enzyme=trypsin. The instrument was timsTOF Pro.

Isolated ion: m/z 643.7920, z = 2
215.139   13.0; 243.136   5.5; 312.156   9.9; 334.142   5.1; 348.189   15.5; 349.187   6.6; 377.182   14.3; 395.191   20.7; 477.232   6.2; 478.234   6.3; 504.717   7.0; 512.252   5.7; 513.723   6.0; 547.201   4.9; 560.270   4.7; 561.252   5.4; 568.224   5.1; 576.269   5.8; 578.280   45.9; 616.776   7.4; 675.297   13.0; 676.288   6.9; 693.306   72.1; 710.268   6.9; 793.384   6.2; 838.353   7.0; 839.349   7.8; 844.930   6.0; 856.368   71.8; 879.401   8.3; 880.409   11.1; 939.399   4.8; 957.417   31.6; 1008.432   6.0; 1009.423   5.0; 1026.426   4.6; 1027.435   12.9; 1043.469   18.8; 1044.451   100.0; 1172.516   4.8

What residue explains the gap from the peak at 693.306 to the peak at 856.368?
The spacing of 163.062 matches tyrosine (Y), whose residue mass is 163.063.

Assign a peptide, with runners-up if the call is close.
EISTYDTENSK [almost certain]

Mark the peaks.
a2 = 215.139, b2 = 243.136, b3-H2O = 312.156, y3 = 348.189, y4 = 477.232, y9-H2O++ = 513.723, y5-H2O = 560.270, y5-NH3 = 561.252, b5-H2O = 576.269, y5 = 578.280, y6-H2O = 675.297, y6 = 693.306, y7-H2O = 838.353, y7-NH3 = 839.349, y7 = 856.368, b8 = 939.399, y8 = 957.417, y9 = 1044.451

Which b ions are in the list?
b2 and b8.

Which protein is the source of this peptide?
PIPK domain-containing protein (EDS130_LOCUS3644, A0A813Z8R1, Adineta ricciae), residues 369 to 379 (not unique: other genes encoding it, 1).

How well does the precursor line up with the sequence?
The m/z calculates to 643.7910, so the error is +1.6 ppm.